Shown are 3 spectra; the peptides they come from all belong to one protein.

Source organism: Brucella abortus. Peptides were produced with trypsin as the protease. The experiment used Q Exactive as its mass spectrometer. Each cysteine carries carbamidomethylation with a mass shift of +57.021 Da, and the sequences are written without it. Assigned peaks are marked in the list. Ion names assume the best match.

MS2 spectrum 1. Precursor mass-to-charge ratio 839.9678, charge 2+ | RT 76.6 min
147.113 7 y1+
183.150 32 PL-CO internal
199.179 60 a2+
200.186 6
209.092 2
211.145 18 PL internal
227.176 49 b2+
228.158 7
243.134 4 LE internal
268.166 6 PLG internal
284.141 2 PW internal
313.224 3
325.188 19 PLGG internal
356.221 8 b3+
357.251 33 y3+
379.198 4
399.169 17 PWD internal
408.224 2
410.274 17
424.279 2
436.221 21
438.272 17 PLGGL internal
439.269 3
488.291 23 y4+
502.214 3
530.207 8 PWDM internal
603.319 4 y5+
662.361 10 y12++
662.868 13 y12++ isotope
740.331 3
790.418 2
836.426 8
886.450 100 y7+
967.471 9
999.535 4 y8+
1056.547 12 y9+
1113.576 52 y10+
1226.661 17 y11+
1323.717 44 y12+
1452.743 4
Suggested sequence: LLEPLGGLPWDMPLK 0.99

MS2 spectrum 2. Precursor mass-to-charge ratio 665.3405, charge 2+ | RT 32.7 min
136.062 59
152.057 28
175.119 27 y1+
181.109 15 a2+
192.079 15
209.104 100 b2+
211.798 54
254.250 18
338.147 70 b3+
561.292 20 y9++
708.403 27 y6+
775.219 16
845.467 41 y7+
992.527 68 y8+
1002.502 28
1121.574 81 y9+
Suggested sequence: AHEFHYASIVR 0.99

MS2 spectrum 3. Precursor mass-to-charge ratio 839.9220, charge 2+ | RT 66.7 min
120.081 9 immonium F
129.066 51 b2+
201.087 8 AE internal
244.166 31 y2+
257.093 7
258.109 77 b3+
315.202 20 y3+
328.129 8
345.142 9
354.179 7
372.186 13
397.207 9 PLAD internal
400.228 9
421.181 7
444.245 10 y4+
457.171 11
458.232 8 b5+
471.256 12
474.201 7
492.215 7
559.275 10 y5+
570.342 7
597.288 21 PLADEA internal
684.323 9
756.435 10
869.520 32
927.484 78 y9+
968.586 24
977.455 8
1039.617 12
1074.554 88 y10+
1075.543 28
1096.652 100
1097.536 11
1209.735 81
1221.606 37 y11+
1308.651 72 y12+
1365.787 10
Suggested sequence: GAEISFFSPLADEAPK 0.99

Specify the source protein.
Hydrogenobyrinate a,c-diamide synthase (cobB, Q57CK2).

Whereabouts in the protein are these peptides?
GAEISFFSPLADEAPK (268-283), LLEPLGGLPWDMPLK (368-382), AHEFHYASIVR (383-393).

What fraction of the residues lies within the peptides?
That is 42 of 436 residues, so 10%.